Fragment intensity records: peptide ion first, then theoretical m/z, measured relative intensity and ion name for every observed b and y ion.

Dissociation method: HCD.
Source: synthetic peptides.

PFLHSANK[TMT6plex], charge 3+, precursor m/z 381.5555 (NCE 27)
245.1284 14 b2
245.6630 3 y2^2
248.1394 42 b4^2
281.1815 4 y3^2
291.6554 46 b5^2
327.1739 10 b6^2
358.2125 7 b3
376.2757 44 y1
393.2270 74 y5^2
449.7690 23 y6^2
490.3187 100 y2
495.2714 16 b4
523.3032 58 y7^2
561.3558 46 y3
582.3035 4 b5
648.3878 64 y4
653.3406 2 b6
785.4467 4 y5

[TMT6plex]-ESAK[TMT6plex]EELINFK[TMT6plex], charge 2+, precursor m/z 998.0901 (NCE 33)
359.2128 37 b1
376.2757 93 y1
446.2448 18 b2
517.2819 16 b3
523.3442 63 y2
566.8162 17 b6^2
623.3582 19 b7^2
637.3871 96 y3
679.9002 17 b8^2
736.9217 48 b9^2
739.9528 32 y8^2
750.4711 38 y4
775.4713 26 y9^2
810.4559 25 b10^2
818.9874 100 y10^2
863.5552 49 y5
874.5399 43 b4
992.5978 28 y6
1003.5825 52 b5
1121.6404 33 y7
1132.6250 50 b6
1245.7091 68 b7
1358.7932 54 b8
1472.8361 37 b9
1619.9045 13 b10
1636.9674 11 y10

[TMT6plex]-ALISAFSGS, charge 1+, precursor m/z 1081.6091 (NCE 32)
301.2073 39 b1
397.1718 1 y4
414.2914 100 b2
527.3754 88 b3
614.4075 77 b4
685.4446 75 b5
832.5130 51 b6
919.5450 26 b7
976.5665 11 b8

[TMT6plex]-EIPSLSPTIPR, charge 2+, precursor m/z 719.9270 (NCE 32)
175.1190 6 y1
272.1717 17 y2
359.2128 68 b1
385.2558 3 y3
472.2969 79 b2
484.2822 2 y9^2
540.8242 2 y10^2
569.3496 2 b3
583.3562 7 y5
670.3882 8 y6
769.4657 11 b5
783.4723 4 y7
856.4977 20 b6
870.5043 5 y8
967.5571 100 y9
1054.5981 10 b8
1080.6411 21 y10
1167.6823 10 b9

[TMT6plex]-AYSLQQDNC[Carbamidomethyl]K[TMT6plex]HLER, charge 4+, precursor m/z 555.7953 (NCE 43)
175.1190 29 y1
277.6559 3 y4^2
301.2073 35 b1
304.1616 8 y2
417.2456 10 y3
456.2849 6 y5^2
464.2707 51 b2
536.3002 6 y6^2
551.3027 100 b3
554.3045 11 y4
593.3217 17 y7^2
650.8351 10 y8^2
664.3867 18 b4
714.8644 8 y9^2
778.8937 2 y10^2
792.4453 5 b5

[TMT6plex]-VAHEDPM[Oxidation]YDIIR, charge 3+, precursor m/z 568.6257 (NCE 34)
175.1190 14 y1
269.1710 33 b3^2
288.2030 5 y2
329.2386 9 b1
333.6923 18 b4^2
391.2057 100 b5^2
400.2757 40 b2
401.2871 21 y3
439.7321 7 b6^2
462.2364 32 y7^2
513.2498 7 b7^2
516.3140 10 y4
537.3347 23 b3
652.2949 7 b9^2
652.8006 4 y10^2
666.3773 6 b4
679.3774 25 y5
708.8370 1 b10^2
781.4042 30 b5
826.4128 6 y6
923.4655 18 y7
1038.4924 2 y8

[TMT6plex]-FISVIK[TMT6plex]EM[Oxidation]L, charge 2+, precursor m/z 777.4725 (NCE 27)
377.2386 77 b1
490.3227 79 b2
573.8862 42 b6^2
577.3547 19 b3
638.4075 100 b7^2
676.4232 34 b4
711.9252 80 b8^2
765.4378 48 y4
789.5072 31 b5
878.5219 33 y5
977.5903 11 y6
1064.6223 40 y7
1177.7064 32 y8

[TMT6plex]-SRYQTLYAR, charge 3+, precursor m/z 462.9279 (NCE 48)
175.1190 100 y1
237.1553 22 b2^2
246.1561 23 y2
317.2022 17 b1
318.6870 6 b3^2
382.7163 11 b4^2
409.2194 37 y3
433.2401 19 b5^2
473.3033 3 b2
489.7821 7 b6^2
522.3035 20 y4
623.3511 17 y5
636.3667 14 b3
751.4097 7 y6
764.4252 2 b4
865.4730 3 b5
914.4730 6 y7

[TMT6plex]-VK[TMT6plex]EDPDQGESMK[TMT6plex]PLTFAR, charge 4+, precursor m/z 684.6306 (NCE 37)
175.1190 9 y1
329.2386 3 b1
343.7519 1 b2^2
408.2732 4 b3^2
465.7867 100 b4^2
494.2722 1 y4
531.3371 2 y7^2
571.8265 14 b6^2
596.8573 1 y8^2
635.8558 3 b7^2
640.3734 6 y9^2
664.3665 2 b8^2
678.0378 7 b12^3
704.4090 8 y6
728.8878 3 b9^2
733.4053 4 y11^2
781.7659 2 b15^3
797.4346 18 y12^2
803.0945 3 y17^3
837.9241 1 b11^2
854.4678 4 b17^3
854.9481 2 y13^2
903.4745 46 y14^2
930.5660 2 b4
960.9880 1 y15^2